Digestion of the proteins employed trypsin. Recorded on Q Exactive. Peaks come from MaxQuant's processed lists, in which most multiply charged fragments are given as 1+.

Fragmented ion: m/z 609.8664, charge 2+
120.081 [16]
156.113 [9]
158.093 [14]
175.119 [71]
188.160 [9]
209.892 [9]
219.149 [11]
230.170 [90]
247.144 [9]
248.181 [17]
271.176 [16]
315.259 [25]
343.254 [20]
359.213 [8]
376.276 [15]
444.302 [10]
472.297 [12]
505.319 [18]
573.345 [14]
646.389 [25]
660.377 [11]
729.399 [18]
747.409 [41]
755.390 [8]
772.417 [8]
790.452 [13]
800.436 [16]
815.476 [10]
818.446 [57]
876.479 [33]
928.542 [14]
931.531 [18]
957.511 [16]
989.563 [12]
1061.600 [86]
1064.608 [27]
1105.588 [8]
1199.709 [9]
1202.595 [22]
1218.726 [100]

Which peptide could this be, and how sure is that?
{"[TMT6plex]-LTESSAIIR": 0.99}

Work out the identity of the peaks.
- 175.119: y1
- 646.389: y6
- 876.479: y8
- 343.254: b1
- 444.302: b2
- 573.345: b3
- 660.377: b4
- 747.409: b5
- 818.446: b6
- 931.531: b7
- 158.093: y1-NH3
- 271.176: y2-NH3
- 729.399: b5-H2O
- 800.436: b6-H2O
- 315.259: a1
- 790.452: a6
- 1218.726: parent
- 230.170: tag ion